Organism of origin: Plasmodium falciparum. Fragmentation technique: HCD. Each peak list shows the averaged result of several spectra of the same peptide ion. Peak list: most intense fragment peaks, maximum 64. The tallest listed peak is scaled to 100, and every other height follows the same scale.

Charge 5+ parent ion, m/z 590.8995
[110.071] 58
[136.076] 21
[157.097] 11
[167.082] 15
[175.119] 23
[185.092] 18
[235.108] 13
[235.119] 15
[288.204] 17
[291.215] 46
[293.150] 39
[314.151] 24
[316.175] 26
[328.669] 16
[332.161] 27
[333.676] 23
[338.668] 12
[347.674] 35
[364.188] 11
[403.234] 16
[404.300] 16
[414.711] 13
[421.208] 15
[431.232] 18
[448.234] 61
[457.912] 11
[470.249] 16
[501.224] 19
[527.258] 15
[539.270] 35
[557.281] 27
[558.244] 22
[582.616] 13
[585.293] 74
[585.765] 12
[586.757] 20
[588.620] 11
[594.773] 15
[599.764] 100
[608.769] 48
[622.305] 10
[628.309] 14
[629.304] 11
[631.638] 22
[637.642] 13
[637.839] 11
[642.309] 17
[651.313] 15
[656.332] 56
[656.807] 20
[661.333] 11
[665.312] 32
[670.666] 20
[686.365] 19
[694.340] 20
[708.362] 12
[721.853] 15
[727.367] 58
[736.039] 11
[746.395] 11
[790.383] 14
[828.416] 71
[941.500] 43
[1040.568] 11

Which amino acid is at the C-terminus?
It is arginine (R).

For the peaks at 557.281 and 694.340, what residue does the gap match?
They sit 137.059 apart, and that matches histidine (H) (residue mass 137.059).

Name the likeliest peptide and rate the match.
[iTRAQ4plex]-GNPGSHFC[Carbamidomethyl]GGTLIHPSFVLTAAHC[Carbamidomethyl]LR (0.99)

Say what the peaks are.
ion	m/z
imm. H	110.07
int. PS-CO	157.10
int. PS-H2O	167.08
y1+	175.12
int. PS	185.09
int. SF	235.11
int. HP	235.12
y2+	288.20
y4++	293.15
int. PSF-H2O	314.15
b2+	316.18
y5++	328.67
int. PSF	332.16
b6-H2O++	338.67
b6++	347.67
y6++	364.19
y7++	414.71
b7++	421.21
int. PSFV	431.23
y3+	448.23
y12+++	457.91
b4+	470.25
b8++	501.22
b14+++	527.26
b5-H2O+	539.27
b5+	557.28
b10++	558.24
y4+	585.29
b16+++	588.62
b11-H2O++	599.76
b11++	608.77
b17+++	637.64
y11++	637.84
y5+	656.33
b12++	665.31
b18+++	670.67
y12++	686.37
b6+	694.34
b19+++	708.36
b13++	721.85
y6+	727.37
b14++	790.38
y7+	828.42
y8+	941.50
y9+	1040.57

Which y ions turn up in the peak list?
y1, y2, y3, y4, y5, y6, y7, y8, y9, y11 and y12.

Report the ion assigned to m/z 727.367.
What appears at m/z 727.367 is y6+, namely the last 6 residues (AAHCLR), charge 1+.

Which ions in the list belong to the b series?
b2, b4, b5, b6, b7, b8, b10, b11, b12, b13, b14, b16, b17, b18 and b19.